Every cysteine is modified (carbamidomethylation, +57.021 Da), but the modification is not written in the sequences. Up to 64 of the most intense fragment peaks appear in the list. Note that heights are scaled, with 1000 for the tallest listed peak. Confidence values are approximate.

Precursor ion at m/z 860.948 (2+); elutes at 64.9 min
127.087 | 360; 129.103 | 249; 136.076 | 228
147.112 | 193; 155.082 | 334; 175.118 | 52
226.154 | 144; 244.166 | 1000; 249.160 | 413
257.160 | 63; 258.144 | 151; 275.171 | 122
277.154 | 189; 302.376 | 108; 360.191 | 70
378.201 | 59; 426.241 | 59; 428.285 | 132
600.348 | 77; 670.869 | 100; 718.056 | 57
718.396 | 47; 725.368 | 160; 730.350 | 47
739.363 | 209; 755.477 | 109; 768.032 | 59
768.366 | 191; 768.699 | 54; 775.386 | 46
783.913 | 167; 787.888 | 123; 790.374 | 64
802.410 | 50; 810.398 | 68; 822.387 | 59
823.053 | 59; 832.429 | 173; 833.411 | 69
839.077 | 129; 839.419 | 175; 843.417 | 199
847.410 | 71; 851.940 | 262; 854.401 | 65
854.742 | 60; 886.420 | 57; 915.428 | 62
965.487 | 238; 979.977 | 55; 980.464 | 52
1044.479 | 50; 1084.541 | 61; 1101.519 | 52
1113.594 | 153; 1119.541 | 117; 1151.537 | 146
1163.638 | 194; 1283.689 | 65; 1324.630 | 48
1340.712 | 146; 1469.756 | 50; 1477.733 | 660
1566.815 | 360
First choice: GPPEGGLNEDERLLPK (almost certain)
Modified residues: none; Source protein: Tyrosine-protein kinase ABL1 (ABL1, P00519); Observed mass: 1719.881 Da; Order not shown by the fragments: G6-L7, N8-D10, E11-L14
Labelled peaks:
127.087 | 360 (a2); 129.103 | 249 (y1-H2O); 136.076 | 228 (unknown)
147.112 | 193 (y1); 155.082 | 334 (b2); 175.118 | 52 (unknown)
226.154 | 144 (y2-H2O); 244.166 | 1000 (y2); 249.160 | 413 (unknown)
257.160 | 63 (unknown); 258.144 | 151 (unknown); 275.171 | 122 (unknown)
277.154 | 189 (unknown); 302.376 | 108 (unknown); 360.191 | 70 (unknown)
378.201 | 59 (unknown); 426.241 | 59 (unknown); 428.285 | 132 (unknown)
600.348 | 77 (unknown); 670.869 | 100 (y12(2+)); 718.056 | 57 (unknown)
718.396 | 47 (unknown); 725.368 | 160 (unknown); 730.350 | 47 (b14-H2O(2+))
739.363 | 209 (b14(2+)); 755.477 | 109 (y6); 768.032 | 59 (unknown)
768.366 | 191 (unknown); 768.699 | 54 (unknown); 775.386 | 46 (y14-NH3(2+))
783.913 | 167 (y14(2+)); 787.888 | 123 (b15(2+)); 790.374 | 64 (unknown)
802.410 | 50 (unknown); 810.398 | 68 (unknown); 822.387 | 59 (unknown)
823.053 | 59 (unknown); 832.429 | 173 (y15(2+)); 833.411 | 69 (unknown)
839.077 | 129 (unknown); 839.419 | 175 (unknown); 843.417 | 199 (unknown)
847.410 | 71 (unknown); 851.940 | 262 (precursor-H2O(2+)); 854.401 | 65 (unknown)
854.742 | 60 (unknown); 886.420 | 57 (unknown); 915.428 | 62 (unknown)
965.487 | 238 (unknown); 979.977 | 55 (unknown); 980.464 | 52 (unknown)
1044.479 | 50 (unknown); 1084.541 | 61 (unknown); 1101.519 | 52 (unknown)
1113.594 | 153 (y9); 1119.541 | 117 (unknown); 1151.537 | 146 (unknown)
1163.638 | 194 (unknown); 1283.689 | 65 (y11); 1324.630 | 48 (unknown)
1340.712 | 146 (y12); 1469.756 | 50 (y13); 1477.733 | 660 (b14)
1566.815 | 360 (y14)

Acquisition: Derived from Homo sapiens. Recorded for this sample: material: cultured breast cancer cells. Protease for the digest: trypsin. MS2 fragmentation method: HCD.